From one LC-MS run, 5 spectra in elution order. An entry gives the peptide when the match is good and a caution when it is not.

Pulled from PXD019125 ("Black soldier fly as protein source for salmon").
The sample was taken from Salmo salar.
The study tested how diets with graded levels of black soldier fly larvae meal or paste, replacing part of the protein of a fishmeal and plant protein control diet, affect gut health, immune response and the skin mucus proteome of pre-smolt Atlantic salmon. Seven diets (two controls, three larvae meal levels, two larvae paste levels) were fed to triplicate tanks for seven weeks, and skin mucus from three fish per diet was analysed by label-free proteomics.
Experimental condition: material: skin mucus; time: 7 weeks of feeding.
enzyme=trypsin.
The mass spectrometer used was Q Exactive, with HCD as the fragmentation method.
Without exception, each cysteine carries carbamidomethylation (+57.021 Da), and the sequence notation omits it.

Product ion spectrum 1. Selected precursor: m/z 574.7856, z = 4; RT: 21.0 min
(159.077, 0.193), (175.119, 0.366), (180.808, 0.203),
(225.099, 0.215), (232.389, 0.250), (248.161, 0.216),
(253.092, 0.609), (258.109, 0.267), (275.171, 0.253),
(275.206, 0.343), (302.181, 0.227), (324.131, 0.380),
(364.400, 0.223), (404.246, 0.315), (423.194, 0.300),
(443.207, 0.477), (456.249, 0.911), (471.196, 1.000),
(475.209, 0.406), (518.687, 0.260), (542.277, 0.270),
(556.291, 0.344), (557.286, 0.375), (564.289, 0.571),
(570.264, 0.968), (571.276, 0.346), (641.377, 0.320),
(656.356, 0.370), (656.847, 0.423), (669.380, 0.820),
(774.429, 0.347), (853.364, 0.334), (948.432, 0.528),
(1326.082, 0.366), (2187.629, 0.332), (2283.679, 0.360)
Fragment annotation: 275.206 -> y2+; 774.429 -> y7+; 456.249 -> y8++; 564.289 -> y10++; 471.196 -> b4+; 570.264 -> b5+; 258.109 -> int GEA; 324.131 -> int ADH; 423.194 -> int ADHV
Top hit: FADHVTQGEALTDHEEAGLKK
ID confidence: fairly high, 90%
Mods: none; Molecular formula: C99H154N28O35

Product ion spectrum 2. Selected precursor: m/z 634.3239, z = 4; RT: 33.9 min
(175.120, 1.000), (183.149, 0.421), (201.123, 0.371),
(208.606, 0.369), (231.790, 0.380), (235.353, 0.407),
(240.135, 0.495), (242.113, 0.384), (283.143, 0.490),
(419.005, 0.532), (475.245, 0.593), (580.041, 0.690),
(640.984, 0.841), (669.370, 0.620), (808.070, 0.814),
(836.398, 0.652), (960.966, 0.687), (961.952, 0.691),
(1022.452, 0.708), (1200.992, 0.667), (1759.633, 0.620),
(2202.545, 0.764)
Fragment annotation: -
Top hit: no reliable match

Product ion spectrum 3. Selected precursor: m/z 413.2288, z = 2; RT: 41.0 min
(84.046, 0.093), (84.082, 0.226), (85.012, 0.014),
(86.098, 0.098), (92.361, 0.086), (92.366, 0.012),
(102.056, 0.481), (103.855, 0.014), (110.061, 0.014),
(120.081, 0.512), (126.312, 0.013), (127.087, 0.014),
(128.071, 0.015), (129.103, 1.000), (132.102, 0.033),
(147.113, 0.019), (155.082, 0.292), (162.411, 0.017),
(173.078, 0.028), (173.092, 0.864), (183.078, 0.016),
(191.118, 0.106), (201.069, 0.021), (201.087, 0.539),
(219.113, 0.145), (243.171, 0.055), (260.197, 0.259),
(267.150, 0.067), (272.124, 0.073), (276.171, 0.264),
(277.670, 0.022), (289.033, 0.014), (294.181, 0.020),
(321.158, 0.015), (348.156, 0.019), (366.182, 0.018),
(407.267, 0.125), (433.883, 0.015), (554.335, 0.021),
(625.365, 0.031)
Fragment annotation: 132.102 -> y1+; 260.197 -> y2+; 407.267 -> y3+; 554.335 -> y4+; 277.670 -> y4++; 201.087 -> b2+; 272.124 -> b3+; 243.171 -> y2-NH3+; 183.078 -> b2-H2O+; 173.092 -> a2+; 191.118 -> int AF-CO; 219.113 -> int AF; 276.171 -> int FK; 348.156 -> int EAF; 366.182 -> int AFF; 84.046 -> E-H2O immonium; 84.082 -> K-NH3 immonium; 86.098 -> L/I immonium; 102.056 -> E immonium; 120.081 -> F immonium
Top hit: AEAFFKL
ID confidence: medium, 75%
Alternatives: another sequence or form (very low, 25%)

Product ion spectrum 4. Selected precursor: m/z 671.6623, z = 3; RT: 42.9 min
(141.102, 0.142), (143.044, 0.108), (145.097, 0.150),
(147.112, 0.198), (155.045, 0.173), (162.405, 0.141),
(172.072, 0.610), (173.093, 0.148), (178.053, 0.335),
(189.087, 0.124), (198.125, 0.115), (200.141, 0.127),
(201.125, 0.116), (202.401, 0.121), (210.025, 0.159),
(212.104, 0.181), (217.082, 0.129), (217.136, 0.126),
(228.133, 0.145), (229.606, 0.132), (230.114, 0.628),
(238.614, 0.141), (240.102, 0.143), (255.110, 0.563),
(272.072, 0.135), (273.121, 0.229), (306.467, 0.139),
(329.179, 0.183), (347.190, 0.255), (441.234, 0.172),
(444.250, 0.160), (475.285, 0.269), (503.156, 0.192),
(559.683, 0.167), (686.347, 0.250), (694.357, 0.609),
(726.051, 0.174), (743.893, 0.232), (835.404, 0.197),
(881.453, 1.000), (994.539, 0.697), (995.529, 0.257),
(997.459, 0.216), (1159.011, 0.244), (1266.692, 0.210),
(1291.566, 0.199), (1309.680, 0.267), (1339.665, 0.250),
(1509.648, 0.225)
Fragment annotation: 147.112 -> y1+; 347.190 -> y3+; 475.285 -> y4+; 881.453 -> y7+; 441.234 -> y7++; 994.539 -> y8+; 1309.680 -> y11+; 835.404 -> y14++; 172.072 -> b2+; 273.121 -> b3+; 329.179 -> y3-H2O+; 155.045 -> b2-NH3+; 255.110 -> b3-H2O+; 145.097 -> int TA-CO; 173.093 -> int TA; 189.087 -> int SE-CO; 200.141 -> int KA; 212.104 -> int TQ-H2O; 217.082 -> int SE; 230.114 -> int TQ
Top hit: GNTATQMSEVLCFVKAEK
ID confidence: high, 98%
Mods: only the fixed ones; Molecular formula: C85H141N23O29S2

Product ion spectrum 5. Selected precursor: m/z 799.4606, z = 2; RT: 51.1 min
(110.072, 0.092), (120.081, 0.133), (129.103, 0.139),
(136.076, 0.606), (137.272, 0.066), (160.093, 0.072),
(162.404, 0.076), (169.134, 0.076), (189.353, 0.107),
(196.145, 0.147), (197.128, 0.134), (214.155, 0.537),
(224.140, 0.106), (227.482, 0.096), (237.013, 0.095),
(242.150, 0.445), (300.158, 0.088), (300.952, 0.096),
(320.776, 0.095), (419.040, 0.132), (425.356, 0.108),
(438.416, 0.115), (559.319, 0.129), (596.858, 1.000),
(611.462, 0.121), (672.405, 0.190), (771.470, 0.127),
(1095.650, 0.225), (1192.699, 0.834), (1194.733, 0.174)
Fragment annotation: -
Top hit: unassigned